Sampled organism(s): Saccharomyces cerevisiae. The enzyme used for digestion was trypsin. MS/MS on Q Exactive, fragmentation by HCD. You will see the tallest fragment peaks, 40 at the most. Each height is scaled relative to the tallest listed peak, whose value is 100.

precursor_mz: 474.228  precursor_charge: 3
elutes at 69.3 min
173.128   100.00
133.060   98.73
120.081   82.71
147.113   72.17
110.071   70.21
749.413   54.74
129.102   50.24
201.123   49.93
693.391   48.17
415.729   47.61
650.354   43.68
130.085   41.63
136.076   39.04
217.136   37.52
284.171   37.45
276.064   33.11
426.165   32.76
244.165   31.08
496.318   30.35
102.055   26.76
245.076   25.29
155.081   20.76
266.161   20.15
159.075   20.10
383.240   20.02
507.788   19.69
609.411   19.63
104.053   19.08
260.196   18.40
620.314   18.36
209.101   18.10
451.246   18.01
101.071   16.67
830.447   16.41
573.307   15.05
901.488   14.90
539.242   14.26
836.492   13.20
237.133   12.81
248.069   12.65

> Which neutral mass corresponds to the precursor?
1419.662 Da, the result of (m/z minus 1.00728) times 3.

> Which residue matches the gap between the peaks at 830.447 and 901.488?
The separation is 71.041, consistent with alanine (A) at residue mass 71.037.

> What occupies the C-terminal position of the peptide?
K, that is, lysine.

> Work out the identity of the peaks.
147.11,y1 +K
260.20,y2 +L
693.39,y7
830.45,y8 +H
415.73,y8 2+
901.49,y9 +A
451.25,y9 2+
507.79,y10 2+ +I
573.31,y11 2+ +M
276.06,b2 +DC[Carbamidomethyl]
129.10,y1-H2O
130.09,y1-NH3
248.07,a2
104.05,imm M
110.07,imm H
120.08,imm F

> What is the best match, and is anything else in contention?
  DC[Carbamidomethyl]MIAHGAASFLK (0.99)